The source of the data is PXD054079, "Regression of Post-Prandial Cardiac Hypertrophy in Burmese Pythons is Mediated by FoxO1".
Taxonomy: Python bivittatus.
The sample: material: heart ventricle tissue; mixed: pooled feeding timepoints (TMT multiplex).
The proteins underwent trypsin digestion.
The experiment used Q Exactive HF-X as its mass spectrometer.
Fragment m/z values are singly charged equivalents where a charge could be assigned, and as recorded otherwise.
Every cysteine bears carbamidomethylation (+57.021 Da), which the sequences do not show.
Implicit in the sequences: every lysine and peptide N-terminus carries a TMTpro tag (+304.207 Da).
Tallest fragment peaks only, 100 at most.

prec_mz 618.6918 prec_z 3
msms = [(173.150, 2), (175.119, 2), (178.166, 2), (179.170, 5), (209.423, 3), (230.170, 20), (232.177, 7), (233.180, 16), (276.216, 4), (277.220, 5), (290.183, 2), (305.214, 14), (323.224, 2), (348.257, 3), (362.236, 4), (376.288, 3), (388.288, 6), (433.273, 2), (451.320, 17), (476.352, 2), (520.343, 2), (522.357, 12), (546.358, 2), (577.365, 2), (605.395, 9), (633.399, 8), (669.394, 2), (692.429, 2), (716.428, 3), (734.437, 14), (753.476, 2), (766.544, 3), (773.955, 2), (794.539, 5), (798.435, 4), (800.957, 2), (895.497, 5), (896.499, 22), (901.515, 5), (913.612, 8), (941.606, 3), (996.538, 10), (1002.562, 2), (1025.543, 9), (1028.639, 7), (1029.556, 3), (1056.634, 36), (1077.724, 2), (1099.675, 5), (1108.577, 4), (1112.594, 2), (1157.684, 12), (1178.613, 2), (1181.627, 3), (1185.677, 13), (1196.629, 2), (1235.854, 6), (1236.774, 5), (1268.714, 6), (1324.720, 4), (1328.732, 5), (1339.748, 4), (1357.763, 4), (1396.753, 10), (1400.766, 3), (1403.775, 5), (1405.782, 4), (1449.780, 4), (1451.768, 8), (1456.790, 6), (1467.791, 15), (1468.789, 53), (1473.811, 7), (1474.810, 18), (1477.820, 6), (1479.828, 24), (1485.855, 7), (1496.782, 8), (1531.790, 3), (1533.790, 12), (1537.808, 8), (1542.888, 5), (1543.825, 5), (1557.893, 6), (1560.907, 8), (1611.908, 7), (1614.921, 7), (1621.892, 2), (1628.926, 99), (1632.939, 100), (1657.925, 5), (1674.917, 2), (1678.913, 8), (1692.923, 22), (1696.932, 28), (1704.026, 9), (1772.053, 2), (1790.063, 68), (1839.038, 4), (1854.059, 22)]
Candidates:
  GKFDEM[Oxidation]AK | 0.90
PTMs: oxidation on M6
Theoretical neutral mass: 1853.0539 Da
Precursor mass error: -0.2 ppm
Bond coverage: 7 of 7
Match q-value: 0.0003
From protein: High mobility group protein B3 (HMGB3, A0A9F2R5V1)
Position in protein: 58-65
Species: Python bivittatus
Neutral mass: 1853.054 Da
Order not shown by the fragments: none
Identified fragments: 305.214 [tag ion], 362.236 [b1], 451.320 [y1], 522.357 [y2], 605.395 [y3-CH4SO], 669.394 [y3], 734.437 [y4-CH4SO], 766.544 [a2], 794.539 [b2], 798.435 [y4], 913.612 [a3], 941.606 [b3], 996.538 [y6-CH4SO], 1028.639 [a4], 1056.634 [b4], 1157.684 [a5], 1185.677 [b5], 1268.714 [b6-CH4SO], 1339.748 [b7-CH4SO], 1474.810 [y7-H2O], 1854.059 [p]